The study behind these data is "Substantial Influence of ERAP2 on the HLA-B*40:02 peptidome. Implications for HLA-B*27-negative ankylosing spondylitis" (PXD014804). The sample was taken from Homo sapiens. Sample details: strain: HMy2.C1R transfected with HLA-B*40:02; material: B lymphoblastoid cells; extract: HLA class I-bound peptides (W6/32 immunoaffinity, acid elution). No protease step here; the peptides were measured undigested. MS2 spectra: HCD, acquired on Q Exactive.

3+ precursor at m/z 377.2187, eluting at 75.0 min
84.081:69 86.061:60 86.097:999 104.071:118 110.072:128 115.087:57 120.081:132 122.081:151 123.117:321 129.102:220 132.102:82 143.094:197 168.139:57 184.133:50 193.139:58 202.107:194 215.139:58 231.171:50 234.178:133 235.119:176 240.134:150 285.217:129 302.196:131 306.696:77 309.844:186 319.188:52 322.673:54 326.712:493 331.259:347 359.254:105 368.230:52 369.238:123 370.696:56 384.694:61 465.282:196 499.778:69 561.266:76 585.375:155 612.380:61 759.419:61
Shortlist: {"IEKFFPHVL": "secure"}
Modifications: none
Formula: C57H84N12O12
Calculated monoisotopic mass: 1128.6332 Da
Cleavages seen: 5 of 8
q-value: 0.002
Protein match: DNA replication complex GINS protein SLD5 (GINS4, Q9BRT9)
Protein positions: 100-108
Residues whose order the peaks leave open: I1-K3
Annotation: {"86.097": "imm L/I", "465.282": "y4", "120.081": "imm F", "110.072": "imm H", "132.102": "y1", "84.081": "imm K-NH3", "499.778": "b8^2", "759.419": "y6", "215.139": "a2", "368.230": "y3", "231.171": "y2"}